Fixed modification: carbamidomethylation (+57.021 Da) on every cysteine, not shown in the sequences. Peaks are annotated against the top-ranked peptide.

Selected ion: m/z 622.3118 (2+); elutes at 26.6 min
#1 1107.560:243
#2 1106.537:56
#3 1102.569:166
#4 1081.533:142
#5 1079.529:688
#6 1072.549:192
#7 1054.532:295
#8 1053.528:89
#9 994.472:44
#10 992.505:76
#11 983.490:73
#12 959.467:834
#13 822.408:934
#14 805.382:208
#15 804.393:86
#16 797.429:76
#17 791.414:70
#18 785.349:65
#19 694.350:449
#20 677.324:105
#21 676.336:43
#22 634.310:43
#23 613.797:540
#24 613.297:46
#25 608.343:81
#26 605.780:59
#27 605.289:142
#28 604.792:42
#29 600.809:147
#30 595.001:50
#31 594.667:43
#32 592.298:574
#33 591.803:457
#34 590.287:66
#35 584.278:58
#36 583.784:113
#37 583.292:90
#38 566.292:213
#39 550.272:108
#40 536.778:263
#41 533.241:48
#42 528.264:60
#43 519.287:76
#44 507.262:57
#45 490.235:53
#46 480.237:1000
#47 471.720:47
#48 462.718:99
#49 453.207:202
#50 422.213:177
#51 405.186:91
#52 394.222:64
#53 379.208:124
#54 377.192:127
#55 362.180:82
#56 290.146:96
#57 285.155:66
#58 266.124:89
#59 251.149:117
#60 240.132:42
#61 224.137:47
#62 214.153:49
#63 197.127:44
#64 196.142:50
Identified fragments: 290.146: y2 +DR; 453.207: y3 +Y; 566.292: y4 +L; 694.350: y5 +Q; 822.408: y6 +Q; 959.467: y7 +H; 480.237: y7++; 1072.549: y8 +I; 536.778: y8++; 285.155: b2 +(+43.01)-QI; 422.213: b3 +H; 550.272: b4 +Q; 791.414: b6 +QL; 676.336: y5-H2O; 677.324: y5-NH3; 804.393: y6-H2O; 805.382: y6-NH3; 471.720: y7-NH3++; 1054.532: y8-H2O; 528.264: y8-NH3++; 405.186: b3-NH3; 533.241: b4-NH3; 394.222: a3; 613.797: p-NH3++; 251.149: internal IH; 266.124: internal HQ; 379.208: internal IHQ; 507.262: internal IHQQ
Leading candidate: (+43.01)-QIHQQLYDR (high, 99%)
Formula: C53H82N18O17
Calculated mass: 1242.6105 Da
Precursor mass error: -1.2 ppm
Share of listed intensity explained: 60%
Bonds covered: 7 of 8
From protein: Tubulin-specific chaperone D (TBCD, Q9BTW9)
Organism: Homo sapiens
Order not fixed by the main ion series: D8-R9

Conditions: This one is from Homo sapiens. Sample conditions: strain: BT-474; material: cultured breast cancer cells; extract: full proteome, hydrophilic strong anion exchange fractionation; fraction: 8. Protease for the digest: trypsin. Frag. method: HCD.